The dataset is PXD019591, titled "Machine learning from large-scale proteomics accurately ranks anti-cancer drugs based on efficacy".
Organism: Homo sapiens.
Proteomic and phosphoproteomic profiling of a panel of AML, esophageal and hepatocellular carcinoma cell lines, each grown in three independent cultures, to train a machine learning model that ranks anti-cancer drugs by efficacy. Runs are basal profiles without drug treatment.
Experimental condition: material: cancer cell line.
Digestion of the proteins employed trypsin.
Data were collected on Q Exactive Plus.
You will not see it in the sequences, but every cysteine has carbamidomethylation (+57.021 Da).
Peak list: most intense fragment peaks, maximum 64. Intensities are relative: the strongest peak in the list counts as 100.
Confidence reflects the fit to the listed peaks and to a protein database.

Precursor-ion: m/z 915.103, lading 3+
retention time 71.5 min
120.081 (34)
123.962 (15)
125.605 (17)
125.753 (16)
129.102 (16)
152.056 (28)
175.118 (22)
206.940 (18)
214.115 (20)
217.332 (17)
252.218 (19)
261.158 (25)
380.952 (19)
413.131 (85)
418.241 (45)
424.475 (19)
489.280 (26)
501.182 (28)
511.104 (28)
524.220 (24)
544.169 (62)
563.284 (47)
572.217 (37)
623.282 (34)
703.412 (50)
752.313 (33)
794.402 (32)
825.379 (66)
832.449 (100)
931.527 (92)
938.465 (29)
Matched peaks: 832.45 y8, 931.53 y9, 703.41 y7, 418.24 y4, 623.28 b5, 489.28 y5, 524.22 b4, 175.12 y1
Potential peptides:
1. SCLYVGM[+15.9949]ASDNVDAAELVETIAATAR, probability 90%
PTMs: oxidation on M7 | Molecular formula: C114H187N31O43S2 | Theoretical neutral mass: 2742.2840 Da | Neutral mass: 2742.287 Da